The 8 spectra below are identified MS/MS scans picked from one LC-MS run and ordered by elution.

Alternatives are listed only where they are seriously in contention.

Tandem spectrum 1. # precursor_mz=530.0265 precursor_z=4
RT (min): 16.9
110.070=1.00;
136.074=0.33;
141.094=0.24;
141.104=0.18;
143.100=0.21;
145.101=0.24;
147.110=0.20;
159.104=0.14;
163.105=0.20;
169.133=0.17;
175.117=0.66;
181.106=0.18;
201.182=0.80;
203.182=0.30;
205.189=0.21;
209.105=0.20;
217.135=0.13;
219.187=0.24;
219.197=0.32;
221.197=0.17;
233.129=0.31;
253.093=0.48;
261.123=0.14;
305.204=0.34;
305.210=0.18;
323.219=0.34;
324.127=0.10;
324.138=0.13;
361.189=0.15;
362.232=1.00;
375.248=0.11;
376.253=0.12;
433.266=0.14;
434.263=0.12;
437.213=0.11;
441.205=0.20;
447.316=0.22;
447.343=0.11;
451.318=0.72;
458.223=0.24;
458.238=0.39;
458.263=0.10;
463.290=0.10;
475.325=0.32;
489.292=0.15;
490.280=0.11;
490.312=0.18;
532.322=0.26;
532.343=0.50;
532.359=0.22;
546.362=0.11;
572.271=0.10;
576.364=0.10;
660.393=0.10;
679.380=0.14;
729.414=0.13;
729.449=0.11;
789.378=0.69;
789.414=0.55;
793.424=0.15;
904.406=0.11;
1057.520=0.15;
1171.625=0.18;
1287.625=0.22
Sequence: (+304.21)-GLGM(+15.99)NVIAHDPYAPADR [99%]
PTMs: an iTRAQ 8-plex tag on the N-terminus and oxidation on M4 | Formula: C85[13C]7H145N26[15N]O28S | Matched intensity: 36% | Measured neutral mass: 2116.077 Da | Residues whose order the peaks leave open: V6-H9, P11-A13, A15-D16
Ion assignments:
110.070=1.00 <imm. H>;
136.074=0.33 <imm. Y>;
141.094=0.24 <unassigned>;
141.104=0.18 <unassigned>;
143.100=0.21 <unassigned>;
145.101=0.24 <unassigned>;
147.110=0.20 <unassigned>;
159.104=0.14 <unassigned>;
163.105=0.20 <unassigned>;
169.133=0.17 <unassigned>;
175.117=0.66 <y1>;
181.106=0.18 <unassigned>;
201.182=0.80 <unassigned>;
203.182=0.30 <unassigned>;
205.189=0.21 <unassigned>;
209.105=0.20 <unassigned>;
217.135=0.13 <unassigned>;
219.187=0.24 <unassigned>;
219.197=0.32 <unassigned>;
221.197=0.17 <unassigned>;
233.129=0.31 <unassigned>;
253.093=0.48 <unassigned>;
261.123=0.14 <unassigned>;
305.204=0.34 <unassigned>;
305.210=0.18 <unassigned>;
323.219=0.34 <unassigned>;
324.127=0.10 <unassigned>;
324.138=0.13 <unassigned>;
361.189=0.15 <y3>;
362.232=1.00 <b1>;
375.248=0.11 <unassigned>;
376.253=0.12 <unassigned>;
433.266=0.14 <unassigned>;
434.263=0.12 <unassigned>;
437.213=0.11 <IAHD internal>;
441.205=0.20 <y4-NH3>;
447.316=0.22 <a2>;
447.343=0.11 <unassigned>;
451.318=0.72 <unassigned>;
458.223=0.24 <unassigned>;
458.238=0.39 <y4>;
458.263=0.10 <unassigned>;
463.290=0.10 <unassigned>;
475.325=0.32 <b2>;
489.292=0.15 <unassigned>;
490.280=0.11 <unassigned>;
490.312=0.18 <unassigned>;
532.322=0.26 <unassigned>;
532.343=0.50 <b3>;
532.359=0.22 <unassigned>;
546.362=0.11 <unassigned>;
572.271=0.10 <unassigned>;
576.364=0.10 <unassigned>;
660.393=0.10 <unassigned>;
679.380=0.14 <b4>;
729.414=0.13 <unassigned>;
729.449=0.11 <unassigned>;
789.378=0.69 <y7>;
789.414=0.55 <unassigned>;
793.424=0.15 <b5>;
904.406=0.11 <y8>;
1057.520=0.15 <unassigned>;
1171.625=0.18 <unassigned>;
1287.625=0.22 <unassigned>

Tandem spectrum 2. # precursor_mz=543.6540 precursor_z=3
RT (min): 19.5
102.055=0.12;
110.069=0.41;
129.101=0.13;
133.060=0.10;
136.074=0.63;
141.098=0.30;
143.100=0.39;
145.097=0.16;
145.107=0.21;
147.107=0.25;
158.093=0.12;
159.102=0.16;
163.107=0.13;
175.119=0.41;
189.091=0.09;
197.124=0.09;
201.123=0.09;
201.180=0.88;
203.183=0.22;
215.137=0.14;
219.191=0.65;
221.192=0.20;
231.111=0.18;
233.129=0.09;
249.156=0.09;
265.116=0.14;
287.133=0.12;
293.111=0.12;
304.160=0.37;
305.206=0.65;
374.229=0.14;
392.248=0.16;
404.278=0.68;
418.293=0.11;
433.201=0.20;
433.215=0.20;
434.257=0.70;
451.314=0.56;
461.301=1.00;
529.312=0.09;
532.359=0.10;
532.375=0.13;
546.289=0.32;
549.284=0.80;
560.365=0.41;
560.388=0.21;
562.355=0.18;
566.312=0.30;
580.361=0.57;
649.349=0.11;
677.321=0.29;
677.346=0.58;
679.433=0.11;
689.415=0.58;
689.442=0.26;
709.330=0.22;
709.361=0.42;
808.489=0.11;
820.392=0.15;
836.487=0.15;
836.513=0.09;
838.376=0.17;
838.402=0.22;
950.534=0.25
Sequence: (+304.21)-VGVEFNVEK(+304.21) [99%]
PTMs: an iTRAQ 8-plex tag on the N-terminus and an iTRAQ 8-plex tag on K9 | Formula: C60[13C]14H121N17[15N]2O21 | Matched intensity: 27% | Measured neutral mass: 1627.940 Da | Residues whose order the peaks leave open: none
Ion assignments:
102.055=0.12 <imm. E>;
110.069=0.41 <unassigned>;
129.101=0.13 <unassigned>;
133.060=0.10 <unassigned>;
136.074=0.63 <unassigned>;
141.098=0.30 <unassigned>;
143.100=0.39 <unassigned>;
145.097=0.16 <unassigned>;
145.107=0.21 <unassigned>;
147.107=0.25 <unassigned>;
158.093=0.12 <unassigned>;
159.102=0.16 <unassigned>;
163.107=0.13 <unassigned>;
175.119=0.41 <unassigned>;
189.091=0.09 <unassigned>;
197.124=0.09 <unassigned>;
201.123=0.09 <unassigned>;
201.180=0.88 <unassigned>;
203.183=0.22 <unassigned>;
215.137=0.14 <unassigned>;
219.191=0.65 <unassigned>;
221.192=0.20 <unassigned>;
231.111=0.18 <unassigned>;
233.129=0.09 <unassigned>;
249.156=0.09 <unassigned>;
265.116=0.14 <unassigned>;
287.133=0.12 <unassigned>;
293.111=0.12 <unassigned>;
304.160=0.37 <unassigned>;
305.206=0.65 <unassigned>;
374.229=0.14 <unassigned>;
392.248=0.16 <unassigned>;
404.278=0.68 <b1>;
418.293=0.11 <unassigned>;
433.201=0.20 <unassigned>;
433.215=0.20 <unassigned>;
434.257=0.70 <unassigned>;
451.314=0.56 <y1>;
461.301=1.00 <b2>;
529.312=0.09 <unassigned>;
532.359=0.10 <unassigned>;
532.375=0.13 <a3>;
546.289=0.32 <unassigned>;
549.284=0.80 <unassigned>;
560.365=0.41 <b3>;
560.388=0.21 <unassigned>;
562.355=0.18 <y2-H2O>;
566.312=0.30 <unassigned>;
580.361=0.57 <y2>;
649.349=0.11 <unassigned>;
677.321=0.29 <unassigned>;
677.346=0.58 <unassigned>;
679.433=0.11 <y3>;
689.415=0.58 <b4>;
689.442=0.26 <unassigned>;
709.330=0.22 <unassigned>;
709.361=0.42 <unassigned>;
808.489=0.11 <a5>;
820.392=0.15 <unassigned>;
836.487=0.15 <b5>;
836.513=0.09 <unassigned>;
838.376=0.17 <unassigned>;
838.402=0.22 <unassigned>;
950.534=0.25 <b6>

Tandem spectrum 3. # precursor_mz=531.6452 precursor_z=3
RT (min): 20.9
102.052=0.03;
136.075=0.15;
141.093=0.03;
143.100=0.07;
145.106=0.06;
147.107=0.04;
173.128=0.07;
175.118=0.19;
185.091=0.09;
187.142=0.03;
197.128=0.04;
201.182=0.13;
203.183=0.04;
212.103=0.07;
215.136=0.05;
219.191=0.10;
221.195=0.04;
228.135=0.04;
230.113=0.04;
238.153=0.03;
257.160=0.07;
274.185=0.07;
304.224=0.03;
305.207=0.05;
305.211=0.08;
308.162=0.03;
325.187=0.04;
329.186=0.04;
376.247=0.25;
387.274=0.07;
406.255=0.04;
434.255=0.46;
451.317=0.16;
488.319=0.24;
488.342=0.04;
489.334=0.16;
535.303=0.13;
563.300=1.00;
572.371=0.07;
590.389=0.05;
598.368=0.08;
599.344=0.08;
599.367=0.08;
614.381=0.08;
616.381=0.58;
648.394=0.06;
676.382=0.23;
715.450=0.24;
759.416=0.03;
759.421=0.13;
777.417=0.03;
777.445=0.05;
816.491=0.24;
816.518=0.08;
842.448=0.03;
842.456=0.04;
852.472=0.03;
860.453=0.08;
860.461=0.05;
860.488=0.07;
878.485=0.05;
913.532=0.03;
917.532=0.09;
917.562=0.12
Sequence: (+304.21)-EEITTVQTIVR [99%]
PTMs: an iTRAQ 8-plex tag on the N-terminus | Formula: C62[13C]7H121N18[15N]O23 | Matched intensity: 62% | Measured neutral mass: 1591.914 Da | Residues whose order the peaks leave open: none
Ion assignments:
102.052=0.03 <unassigned>;
136.075=0.15 <unassigned>;
141.093=0.03 <unassigned>;
143.100=0.07 <unassigned>;
145.106=0.06 <unassigned>;
147.107=0.04 <unassigned>;
173.128=0.07 <unassigned>;
175.118=0.19 <y1>;
185.091=0.09 <unassigned>;
187.142=0.03 <unassigned>;
197.128=0.04 <unassigned>;
201.182=0.13 <unassigned>;
203.183=0.04 <unassigned>;
212.103=0.07 <QT-H2O internal>;
215.136=0.05 <unassigned>;
219.191=0.10 <unassigned>;
221.195=0.04 <unassigned>;
228.135=0.04 <VQ internal>;
230.113=0.04 <QT internal>;
238.153=0.03 <unassigned>;
257.160=0.07 <y2-NH3>;
274.185=0.07 <y2>;
304.224=0.03 <unassigned>;
305.207=0.05 <unassigned>;
305.211=0.08 <intact tag>;
308.162=0.03 <unassigned>;
325.187=0.04 <unassigned>;
329.186=0.04 <unassigned>;
376.247=0.25 <unassigned>;
387.274=0.07 <y3>;
406.255=0.04 <a1>;
434.255=0.46 <b1>;
451.317=0.16 <unassigned>;
488.319=0.24 <y4>;
488.342=0.04 <unassigned>;
489.334=0.16 <unassigned>;
535.303=0.13 <a2>;
563.300=1.00 <b2>;
572.371=0.07 <unassigned>;
590.389=0.05 <unassigned>;
598.368=0.08 <y5-H2O>;
599.344=0.08 <y5-NH3>;
599.367=0.08 <unassigned>;
614.381=0.08 <unassigned>;
616.381=0.58 <y5>;
648.394=0.06 <a3>;
676.382=0.23 <b3>;
715.450=0.24 <y6>;
759.416=0.03 <unassigned>;
759.421=0.13 <b4-H2O>;
777.417=0.03 <b4>;
777.445=0.05 <unassigned>;
816.491=0.24 <y7>;
816.518=0.08 <unassigned>;
842.448=0.03 <unassigned>;
842.456=0.04 <unassigned>;
852.472=0.03 <unassigned>;
860.453=0.08 <unassigned>;
860.461=0.05 <b5-H2O>;
860.488=0.07 <unassigned>;
878.485=0.05 <b5>;
913.532=0.03 <unassigned>;
917.532=0.09 <y8>;
917.562=0.12 <unassigned>

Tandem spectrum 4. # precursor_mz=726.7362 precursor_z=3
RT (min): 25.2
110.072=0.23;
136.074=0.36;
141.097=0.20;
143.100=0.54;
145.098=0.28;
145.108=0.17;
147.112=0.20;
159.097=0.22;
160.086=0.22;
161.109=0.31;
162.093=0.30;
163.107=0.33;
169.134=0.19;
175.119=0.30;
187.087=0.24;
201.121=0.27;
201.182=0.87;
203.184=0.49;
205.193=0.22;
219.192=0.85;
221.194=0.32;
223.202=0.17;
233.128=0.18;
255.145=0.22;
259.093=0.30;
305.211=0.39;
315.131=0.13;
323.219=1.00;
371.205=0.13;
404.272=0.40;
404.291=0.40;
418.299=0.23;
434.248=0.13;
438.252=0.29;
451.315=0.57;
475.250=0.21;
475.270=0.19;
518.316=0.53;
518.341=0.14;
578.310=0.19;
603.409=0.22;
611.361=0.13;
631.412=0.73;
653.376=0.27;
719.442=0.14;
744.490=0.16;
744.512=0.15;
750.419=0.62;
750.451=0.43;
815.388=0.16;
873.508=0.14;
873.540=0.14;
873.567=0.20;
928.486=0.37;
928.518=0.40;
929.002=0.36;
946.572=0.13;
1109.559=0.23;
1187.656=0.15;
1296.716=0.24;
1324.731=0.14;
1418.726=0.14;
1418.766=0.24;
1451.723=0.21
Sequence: (+304.21)-VNLIEAQDLQPSDK(+304.21) [99%]
PTMs: an iTRAQ 8-plex tag on the N-terminus and an iTRAQ 8-plex tag on K14 | Formula: C81[13C]14H160N24[15N]2O31 | Matched intensity: 20% | Measured neutral mass: 2177.187 Da | Residues whose order the peaks leave open: V1-N2, A6-D8, L9-Q10, S12-D13
Ion assignments:
110.072=0.23 <unassigned>;
136.074=0.36 <unassigned>;
141.097=0.20 <unassigned>;
143.100=0.54 <unassigned>;
145.098=0.28 <unassigned>;
145.108=0.17 <unassigned>;
147.112=0.20 <unassigned>;
159.097=0.22 <unassigned>;
160.086=0.22 <unassigned>;
161.109=0.31 <unassigned>;
162.093=0.30 <unassigned>;
163.107=0.33 <unassigned>;
169.134=0.19 <unassigned>;
175.119=0.30 <unassigned>;
187.087=0.24 <unassigned>;
201.121=0.27 <unassigned>;
201.182=0.87 <unassigned>;
203.184=0.49 <unassigned>;
205.193=0.22 <unassigned>;
219.192=0.85 <unassigned>;
221.194=0.32 <unassigned>;
223.202=0.17 <unassigned>;
233.128=0.18 <unassigned>;
255.145=0.22 <unassigned>;
259.093=0.30 <unassigned>;
305.211=0.39 <intact tag>;
315.131=0.13 <unassigned>;
323.219=1.00 <unassigned>;
371.205=0.13 <unassigned>;
404.272=0.40 <unassigned>;
404.291=0.40 <unassigned>;
418.299=0.23 <unassigned>;
434.248=0.13 <unassigned>;
438.252=0.29 <unassigned>;
451.315=0.57 <y1>;
475.250=0.21 <unassigned>;
475.270=0.19 <unassigned>;
518.316=0.53 <b2>;
518.341=0.14 <unassigned>;
578.310=0.19 <unassigned>;
603.409=0.22 <a3>;
611.361=0.13 <unassigned>;
631.412=0.73 <b3>;
653.376=0.27 <y3>;
719.442=0.14 <unassigned>;
744.490=0.16 <b4>;
744.512=0.15 <unassigned>;
750.419=0.62 <y4>;
750.451=0.43 <unassigned>;
815.388=0.16 <unassigned>;
873.508=0.14 <unassigned>;
873.540=0.14 <b5>;
873.567=0.20 <unassigned>;
928.486=0.37 <unassigned>;
928.518=0.40 <unassigned>;
929.002=0.36 <unassigned>;
946.572=0.13 <unassigned>;
1109.559=0.23 <unassigned>;
1187.656=0.15 <b8>;
1296.716=0.24 <unassigned>;
1324.731=0.14 <unassigned>;
1418.726=0.14 <unassigned>;
1418.766=0.24 <unassigned>;
1451.723=0.21 <unassigned>

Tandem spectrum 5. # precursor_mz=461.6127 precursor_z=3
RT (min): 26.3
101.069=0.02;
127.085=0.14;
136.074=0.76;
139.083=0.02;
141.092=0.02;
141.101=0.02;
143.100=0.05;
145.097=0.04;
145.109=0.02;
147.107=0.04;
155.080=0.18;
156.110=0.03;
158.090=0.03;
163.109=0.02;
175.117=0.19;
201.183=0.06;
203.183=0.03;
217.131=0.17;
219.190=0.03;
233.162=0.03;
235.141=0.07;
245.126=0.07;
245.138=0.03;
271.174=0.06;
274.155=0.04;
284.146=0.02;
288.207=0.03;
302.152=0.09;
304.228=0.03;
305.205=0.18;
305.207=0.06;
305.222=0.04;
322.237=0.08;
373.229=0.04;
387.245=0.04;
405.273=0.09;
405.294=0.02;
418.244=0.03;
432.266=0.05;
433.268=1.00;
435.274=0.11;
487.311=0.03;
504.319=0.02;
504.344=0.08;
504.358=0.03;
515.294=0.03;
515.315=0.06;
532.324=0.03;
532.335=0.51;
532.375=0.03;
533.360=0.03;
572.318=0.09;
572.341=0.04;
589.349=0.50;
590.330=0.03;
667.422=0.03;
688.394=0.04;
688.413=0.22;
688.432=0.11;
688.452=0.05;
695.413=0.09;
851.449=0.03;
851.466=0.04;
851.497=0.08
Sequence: (+304.21)-QVYVGPFLR [99%]
PTMs: an iTRAQ 8-plex tag on the N-terminus | Formula: C59[13C]7H103N16[15N]O15 | Matched intensity: 70% | Measured neutral mass: 1381.816 Da | Residues whose order the peaks leave open: none
Ion assignments:
101.069=0.02 <unassigned>;
127.085=0.14 <GP-CO internal>;
136.074=0.76 <imm. Y>;
139.083=0.02 <unassigned>;
141.092=0.02 <unassigned>;
141.101=0.02 <unassigned>;
143.100=0.05 <unassigned>;
145.097=0.04 <unassigned>;
145.109=0.02 <unassigned>;
147.107=0.04 <unassigned>;
155.080=0.18 <GP internal>;
156.110=0.03 <unassigned>;
158.090=0.03 <y1-NH3>;
163.109=0.02 <unassigned>;
175.117=0.19 <y1>;
201.183=0.06 <unassigned>;
203.183=0.03 <unassigned>;
217.131=0.17 <unassigned>;
219.190=0.03 <unassigned>;
233.162=0.03 <unassigned>;
235.141=0.07 <unassigned>;
245.126=0.07 <unassigned>;
245.138=0.03 <unassigned>;
271.174=0.06 <y2-NH3>;
274.155=0.04 <unassigned>;
284.146=0.02 <unassigned>;
288.207=0.03 <y2>;
302.152=0.09 <GPF internal>;
304.228=0.03 <unassigned>;
305.205=0.18 <unassigned>;
305.207=0.06 <unassigned>;
305.222=0.04 <unassigned>;
322.237=0.08 <unassigned>;
373.229=0.04 <unassigned>;
387.245=0.04 <unassigned>;
405.273=0.09 <a1>;
405.294=0.02 <unassigned>;
418.244=0.03 <y3-NH3>;
432.266=0.05 <unassigned>;
433.268=1.00 <b1>;
435.274=0.11 <y3>;
487.311=0.03 <unassigned>;
504.319=0.02 <unassigned>;
504.344=0.08 <a2>;
504.358=0.03 <unassigned>;
515.294=0.03 <y4-NH3>;
515.315=0.06 <b2-NH3>;
532.324=0.03 <y4>;
532.335=0.51 <b2>;
532.375=0.03 <unassigned>;
533.360=0.03 <unassigned>;
572.318=0.09 <y5-NH3>;
572.341=0.04 <unassigned>;
589.349=0.50 <y5>;
590.330=0.03 <unassigned>;
667.422=0.03 <unassigned>;
688.394=0.04 <unassigned>;
688.413=0.22 <y6>;
688.432=0.11 <unassigned>;
688.452=0.05 <unassigned>;
695.413=0.09 <b3>;
851.449=0.03 <unassigned>;
851.466=0.04 <y7>;
851.497=0.08 <b5>

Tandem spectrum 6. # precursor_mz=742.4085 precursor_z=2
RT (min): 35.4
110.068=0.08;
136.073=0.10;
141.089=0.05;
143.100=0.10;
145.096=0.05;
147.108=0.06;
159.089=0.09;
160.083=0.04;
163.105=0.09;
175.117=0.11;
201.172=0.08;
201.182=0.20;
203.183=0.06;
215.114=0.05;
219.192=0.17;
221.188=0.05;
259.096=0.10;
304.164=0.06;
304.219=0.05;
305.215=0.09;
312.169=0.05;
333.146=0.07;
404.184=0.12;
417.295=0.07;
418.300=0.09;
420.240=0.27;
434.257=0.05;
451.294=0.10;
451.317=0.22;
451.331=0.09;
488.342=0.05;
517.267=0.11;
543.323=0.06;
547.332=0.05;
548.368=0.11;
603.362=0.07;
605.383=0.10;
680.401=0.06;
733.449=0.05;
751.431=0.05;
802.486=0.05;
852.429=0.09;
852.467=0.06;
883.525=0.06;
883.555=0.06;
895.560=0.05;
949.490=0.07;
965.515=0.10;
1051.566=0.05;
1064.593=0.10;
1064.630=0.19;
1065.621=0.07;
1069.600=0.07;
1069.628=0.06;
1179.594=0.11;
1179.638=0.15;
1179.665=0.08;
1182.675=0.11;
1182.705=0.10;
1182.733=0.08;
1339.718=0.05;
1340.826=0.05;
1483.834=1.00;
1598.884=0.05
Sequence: (+304.21)-DVIGLVNMYR [90%]
PTMs: an iTRAQ 8-plex tag on the N-terminus | Formula: C59[13C]7H110N17[15N]O18S | Matched intensity: 14% | Measured neutral mass: 1482.802 Da | Residues whose order the peaks leave open: G4-L5, V6-Y9
Ion assignments:
110.068=0.08 <unassigned>;
136.073=0.10 <imm. Y>;
141.089=0.05 <unassigned>;
143.100=0.10 <unassigned>;
145.096=0.05 <unassigned>;
147.108=0.06 <unassigned>;
159.089=0.09 <unassigned>;
160.083=0.04 <unassigned>;
163.105=0.09 <unassigned>;
175.117=0.11 <y1>;
201.172=0.08 <unassigned>;
201.182=0.20 <unassigned>;
203.183=0.06 <unassigned>;
215.114=0.05 <unassigned>;
219.192=0.17 <unassigned>;
221.188=0.05 <unassigned>;
259.096=0.10 <unassigned>;
304.164=0.06 <unassigned>;
304.219=0.05 <unassigned>;
305.215=0.09 <unassigned>;
312.169=0.05 <unassigned>;
333.146=0.07 <unassigned>;
404.184=0.12 <unassigned>;
417.295=0.07 <unassigned>;
418.300=0.09 <unassigned>;
420.240=0.27 <b1>;
434.257=0.05 <unassigned>;
451.294=0.10 <unassigned>;
451.317=0.22 <unassigned>;
451.331=0.09 <unassigned>;
488.342=0.05 <unassigned>;
517.267=0.11 <unassigned>;
543.323=0.06 <unassigned>;
547.332=0.05 <unassigned>;
548.368=0.11 <unassigned>;
603.362=0.07 <unassigned>;
605.383=0.10 <unassigned>;
680.401=0.06 <unassigned>;
733.449=0.05 <unassigned>;
751.431=0.05 <unassigned>;
802.486=0.05 <b5>;
852.429=0.09 <y7>;
852.467=0.06 <unassigned>;
883.525=0.06 <unassigned>;
883.555=0.06 <b6-H2O>;
895.560=0.05 <unassigned>;
949.490=0.07 <unassigned>;
965.515=0.10 <y8>;
1051.566=0.05 <unassigned>;
1064.593=0.10 <y9>;
1064.630=0.19 <unassigned>;
1065.621=0.07 <unassigned>;
1069.600=0.07 <unassigned>;
1069.628=0.06 <unassigned>;
1179.594=0.11 <unassigned>;
1179.638=0.15 <unassigned>;
1179.665=0.08 <unassigned>;
1182.675=0.11 <unassigned>;
1182.705=0.10 <unassigned>;
1182.733=0.08 <unassigned>;
1339.718=0.05 <unassigned>;
1340.826=0.05 <unassigned>;
1483.834=1.00 <unassigned>;
1598.884=0.05 <unassigned>

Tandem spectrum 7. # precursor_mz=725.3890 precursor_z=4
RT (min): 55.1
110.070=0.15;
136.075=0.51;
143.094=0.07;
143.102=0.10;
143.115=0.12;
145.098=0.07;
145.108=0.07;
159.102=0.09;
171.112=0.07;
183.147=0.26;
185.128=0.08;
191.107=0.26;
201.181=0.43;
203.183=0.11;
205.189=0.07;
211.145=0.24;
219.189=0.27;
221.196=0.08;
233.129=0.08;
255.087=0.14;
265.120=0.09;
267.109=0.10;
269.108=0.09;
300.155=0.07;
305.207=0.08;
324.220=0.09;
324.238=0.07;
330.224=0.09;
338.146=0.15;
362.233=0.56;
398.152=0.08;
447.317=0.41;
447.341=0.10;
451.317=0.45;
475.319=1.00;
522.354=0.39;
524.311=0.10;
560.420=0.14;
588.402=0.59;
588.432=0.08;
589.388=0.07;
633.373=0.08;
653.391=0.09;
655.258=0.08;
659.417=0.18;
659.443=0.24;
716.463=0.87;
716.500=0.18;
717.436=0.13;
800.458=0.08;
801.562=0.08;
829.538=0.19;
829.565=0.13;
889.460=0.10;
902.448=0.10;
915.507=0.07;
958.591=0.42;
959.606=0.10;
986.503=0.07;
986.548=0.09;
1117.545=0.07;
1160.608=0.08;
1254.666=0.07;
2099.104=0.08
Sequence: (+304.21)-GLIAGIEYPLLAEHMADFMAK(+304.21) [99%]
PTMs: an iTRAQ 8-plex tag on the N-terminus and an iTRAQ 8-plex tag on K21 | Formula: C119[13C]14H212N30[15N]2O35S2 | Matched intensity: 62% | Measured neutral mass: 2897.527 Da | Residues whose order the peaks leave open: P9-A16
Ion assignments:
110.070=0.15 <imm. H>;
136.075=0.51 <imm. Y>;
143.094=0.07 <unassigned>;
143.102=0.10 <unassigned>;
143.115=0.12 <unassigned>;
145.098=0.07 <unassigned>;
145.108=0.07 <unassigned>;
159.102=0.09 <unassigned>;
171.112=0.07 <GI internal>;
183.147=0.26 <PL-CO internal>;
185.128=0.08 <IA internal>;
191.107=0.26 <unassigned>;
201.181=0.43 <unassigned>;
203.183=0.11 <unassigned>;
205.189=0.07 <unassigned>;
211.145=0.24 <PL internal>;
219.189=0.27 <unassigned>;
221.196=0.08 <unassigned>;
233.129=0.08 <unassigned>;
255.087=0.14 <unassigned>;
265.120=0.09 <unassigned>;
267.109=0.10 <EH internal>;
269.108=0.09 <HM internal>;
300.155=0.07 <GIE internal>;
305.207=0.08 <unassigned>;
324.220=0.09 <unassigned>;
324.238=0.07 <unassigned>;
330.224=0.09 <unassigned>;
338.146=0.15 <AEH internal>;
362.233=0.56 <b1>;
398.152=0.08 <unassigned>;
447.317=0.41 <a2>;
447.341=0.10 <unassigned>;
451.317=0.45 <y1>;
475.319=1.00 <b2>;
522.354=0.39 <y2>;
524.311=0.10 <unassigned>;
560.420=0.14 <unassigned>;
588.402=0.59 <b3>;
588.432=0.08 <unassigned>;
589.388=0.07 <unassigned>;
633.373=0.08 <unassigned>;
653.391=0.09 <y3>;
655.258=0.08 <unassigned>;
659.417=0.18 <unassigned>;
659.443=0.24 <b4>;
716.463=0.87 <b5>;
716.500=0.18 <unassigned>;
717.436=0.13 <unassigned>;
800.458=0.08 <y4>;
801.562=0.08 <unassigned>;
829.538=0.19 <b6>;
829.565=0.13 <unassigned>;
889.460=0.10 <y13 2+>;
902.448=0.10 <unassigned>;
915.507=0.07 <y5>;
958.591=0.42 <b7>;
959.606=0.10 <unassigned>;
986.503=0.07 <unassigned>;
986.548=0.09 <unassigned>;
1117.545=0.07 <unassigned>;
1160.608=0.08 <unassigned>;
1254.666=0.07 <unassigned>;
2099.104=0.08 <b17>

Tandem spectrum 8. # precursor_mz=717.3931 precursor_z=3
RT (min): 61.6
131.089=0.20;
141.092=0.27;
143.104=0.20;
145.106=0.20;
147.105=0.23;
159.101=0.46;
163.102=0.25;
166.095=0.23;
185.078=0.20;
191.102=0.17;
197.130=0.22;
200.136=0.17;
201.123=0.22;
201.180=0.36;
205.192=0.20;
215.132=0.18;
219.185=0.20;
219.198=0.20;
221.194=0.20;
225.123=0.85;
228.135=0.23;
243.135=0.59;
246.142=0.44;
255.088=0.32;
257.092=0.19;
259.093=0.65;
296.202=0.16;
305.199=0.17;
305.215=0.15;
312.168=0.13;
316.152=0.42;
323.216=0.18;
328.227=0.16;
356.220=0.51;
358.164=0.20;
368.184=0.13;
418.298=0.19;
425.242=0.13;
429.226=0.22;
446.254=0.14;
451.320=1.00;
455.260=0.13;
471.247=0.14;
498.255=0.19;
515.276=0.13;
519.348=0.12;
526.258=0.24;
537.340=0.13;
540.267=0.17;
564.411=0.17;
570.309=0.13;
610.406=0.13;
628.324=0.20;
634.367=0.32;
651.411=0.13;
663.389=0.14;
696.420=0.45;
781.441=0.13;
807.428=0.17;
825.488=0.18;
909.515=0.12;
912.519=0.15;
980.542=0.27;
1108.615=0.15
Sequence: (+42.01)-SLLSDLINLNLSESGTK(+304.21) [90%]
PTMs: acetylation on the N-terminus and an iTRAQ 8-plex tag on K17 | Formula: C86[13C]7H160N23[15N]O33 | Matched intensity: 31% | Measured neutral mass: 2149.157 Da | Residues whose order the peaks leave open: S1-L2, S4-L9, N10-E13, G15-T16
Ion assignments:
131.089=0.20 <unassigned>;
141.092=0.27 <unassigned>;
143.104=0.20 <unassigned>;
145.106=0.20 <unassigned>;
147.105=0.23 <unassigned>;
159.101=0.46 <unassigned>;
163.102=0.25 <unassigned>;
166.095=0.23 <unassigned>;
185.078=0.20 <unassigned>;
191.102=0.17 <unassigned>;
197.130=0.22 <unassigned>;
200.136=0.17 <unassigned>;
201.123=0.22 <unassigned>;
201.180=0.36 <unassigned>;
205.192=0.20 <unassigned>;
215.132=0.18 <unassigned>;
219.185=0.20 <unassigned>;
219.198=0.20 <unassigned>;
221.194=0.20 <unassigned>;
225.123=0.85 <b2-H2O>;
228.135=0.23 <unassigned>;
243.135=0.59 <b2>;
246.142=0.44 <unassigned>;
255.088=0.32 <unassigned>;
257.092=0.19 <unassigned>;
259.093=0.65 <unassigned>;
296.202=0.16 <unassigned>;
305.199=0.17 <y3 2+>;
305.215=0.15 <intact tag>;
312.168=0.13 <unassigned>;
316.152=0.42 <LSD internal>;
323.216=0.18 <unassigned>;
328.227=0.16 <a3>;
356.220=0.51 <b3>;
358.164=0.20 <unassigned>;
368.184=0.13 <unassigned>;
418.298=0.19 <unassigned>;
425.242=0.13 <b4-H2O>;
429.226=0.22 <unassigned>;
446.254=0.14 <unassigned>;
451.320=1.00 <y1>;
455.260=0.13 <INLN internal>;
471.247=0.14 <unassigned>;
498.255=0.19 <unassigned>;
515.276=0.13 <unassigned>;
519.348=0.12 <unassigned>;
526.258=0.24 <unassigned>;
537.340=0.13 <unassigned>;
540.267=0.17 <b5-H2O>;
564.411=0.17 <unassigned>;
570.309=0.13 <y8 2+>;
610.406=0.13 <unassigned>;
628.324=0.20 <unassigned>;
634.367=0.32 <unassigned>;
651.411=0.13 <unassigned>;
663.389=0.14 <unassigned>;
696.420=0.45 <y4>;
781.441=0.13 <unassigned>;
807.428=0.17 <unassigned>;
825.488=0.18 <unassigned>;
909.515=0.12 <unassigned>;
912.519=0.15 <unassigned>;
980.542=0.27 <unassigned>;
1108.615=0.15 <unassigned>

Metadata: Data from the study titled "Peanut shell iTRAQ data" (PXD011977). The specimen is from Arachis hypogaea. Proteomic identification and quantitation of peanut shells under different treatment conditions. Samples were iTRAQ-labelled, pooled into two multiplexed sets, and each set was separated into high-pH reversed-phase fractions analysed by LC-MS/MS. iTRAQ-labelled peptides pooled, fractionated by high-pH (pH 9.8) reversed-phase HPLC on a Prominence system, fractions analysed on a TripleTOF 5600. Sample details: run type: fraction series; material: shell; extract: high-pH reversed-phase peptide fraction; itraq channels: mixed treatment conditions. The protease here was trypsin. Mass spectrometer: TripleTOF 5600.